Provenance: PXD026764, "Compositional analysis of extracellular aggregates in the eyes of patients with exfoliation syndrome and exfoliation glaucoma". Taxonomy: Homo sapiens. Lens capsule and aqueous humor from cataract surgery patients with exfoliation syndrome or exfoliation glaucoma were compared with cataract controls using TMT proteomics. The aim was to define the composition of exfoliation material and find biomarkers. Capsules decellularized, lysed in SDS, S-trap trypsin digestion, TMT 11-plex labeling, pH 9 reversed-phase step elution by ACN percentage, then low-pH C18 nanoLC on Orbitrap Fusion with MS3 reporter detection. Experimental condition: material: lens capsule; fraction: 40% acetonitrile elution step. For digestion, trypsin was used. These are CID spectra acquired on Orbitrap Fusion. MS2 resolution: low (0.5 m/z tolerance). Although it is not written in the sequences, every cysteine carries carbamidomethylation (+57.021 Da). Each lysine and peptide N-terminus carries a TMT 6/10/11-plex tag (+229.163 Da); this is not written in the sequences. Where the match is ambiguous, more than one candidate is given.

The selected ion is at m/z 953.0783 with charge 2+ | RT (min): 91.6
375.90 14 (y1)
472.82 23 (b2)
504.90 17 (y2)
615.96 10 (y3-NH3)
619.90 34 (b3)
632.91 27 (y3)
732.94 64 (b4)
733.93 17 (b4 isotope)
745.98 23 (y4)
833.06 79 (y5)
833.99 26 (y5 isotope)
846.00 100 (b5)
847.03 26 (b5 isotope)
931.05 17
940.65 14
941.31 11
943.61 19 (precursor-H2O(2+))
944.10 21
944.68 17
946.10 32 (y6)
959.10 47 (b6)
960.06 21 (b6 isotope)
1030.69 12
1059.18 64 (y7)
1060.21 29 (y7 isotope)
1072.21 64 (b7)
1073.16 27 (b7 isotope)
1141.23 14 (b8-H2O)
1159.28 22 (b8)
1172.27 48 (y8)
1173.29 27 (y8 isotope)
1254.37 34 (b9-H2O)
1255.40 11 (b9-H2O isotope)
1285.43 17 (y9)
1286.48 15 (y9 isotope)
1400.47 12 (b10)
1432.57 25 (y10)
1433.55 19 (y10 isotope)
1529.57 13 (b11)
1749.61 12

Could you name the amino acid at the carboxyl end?
It is lysine (K).

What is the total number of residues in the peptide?
The peptide is 12 residues long.

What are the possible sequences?
NEFLLLLSLQEK (confidence 99%)

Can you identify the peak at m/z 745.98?
m/z 745.98 represents y4, namely the last 4 residues (LQEK), charge 1+.

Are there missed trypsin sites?
No missed sites.